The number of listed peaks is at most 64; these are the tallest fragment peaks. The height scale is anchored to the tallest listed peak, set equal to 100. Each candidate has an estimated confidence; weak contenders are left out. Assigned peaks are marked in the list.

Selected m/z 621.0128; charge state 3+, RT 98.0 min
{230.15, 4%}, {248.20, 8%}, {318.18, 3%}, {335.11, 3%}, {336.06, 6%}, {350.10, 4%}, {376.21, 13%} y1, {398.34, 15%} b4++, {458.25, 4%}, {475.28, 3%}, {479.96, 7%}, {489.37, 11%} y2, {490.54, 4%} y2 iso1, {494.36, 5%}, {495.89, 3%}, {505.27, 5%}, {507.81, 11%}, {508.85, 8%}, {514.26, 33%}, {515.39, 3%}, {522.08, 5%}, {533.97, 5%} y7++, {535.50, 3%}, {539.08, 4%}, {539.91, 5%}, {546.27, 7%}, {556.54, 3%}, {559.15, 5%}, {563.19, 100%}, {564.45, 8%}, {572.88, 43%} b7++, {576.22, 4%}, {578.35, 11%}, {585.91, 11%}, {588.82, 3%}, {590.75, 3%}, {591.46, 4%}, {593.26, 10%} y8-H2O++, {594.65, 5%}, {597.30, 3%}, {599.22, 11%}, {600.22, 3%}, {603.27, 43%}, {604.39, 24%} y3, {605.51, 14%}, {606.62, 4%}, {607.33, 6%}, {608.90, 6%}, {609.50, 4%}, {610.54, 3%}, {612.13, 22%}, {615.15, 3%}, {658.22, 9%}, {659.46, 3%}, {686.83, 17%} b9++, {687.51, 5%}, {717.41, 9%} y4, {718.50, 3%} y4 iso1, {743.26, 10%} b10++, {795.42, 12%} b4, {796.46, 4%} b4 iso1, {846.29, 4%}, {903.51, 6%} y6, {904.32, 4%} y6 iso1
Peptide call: (tmt)-WIEHYGEIDIK(tmt), 99%
Mods: a TMT 6/10/11-plex tag on the N-terminus and a TMT 6/10/11-plex tag on K11
Formula: C82[13C]8H135N17[15N]2O23
Measured neutral mass: 1860.017 Da
Order not fixed by the main ion series: W1-H4, G6-E7

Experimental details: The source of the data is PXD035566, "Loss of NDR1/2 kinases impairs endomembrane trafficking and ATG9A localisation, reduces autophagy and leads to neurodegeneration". The sample was obtained from Mus musculus. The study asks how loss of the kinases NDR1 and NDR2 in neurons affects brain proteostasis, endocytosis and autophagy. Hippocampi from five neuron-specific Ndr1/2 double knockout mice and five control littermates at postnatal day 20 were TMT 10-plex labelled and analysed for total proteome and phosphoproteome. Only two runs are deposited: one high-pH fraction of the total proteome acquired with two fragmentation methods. Recorded for this sample: strain: C57BL/6J background; material: hippocampus; time: postnatal day 20; extract: total proteome (phospho-enrichment flow-through), high-pH reversed-phase fraction; tmt mix: 5 control and 5 Ndr1/2 double knockout hippocampi; fraction: high-pH fraction 4. Enzyme: trypsin. Spectra were recorded on Orbitrap Eclipse using CID fragmentation. MS2 resolution: low (0.5 m/z tolerance).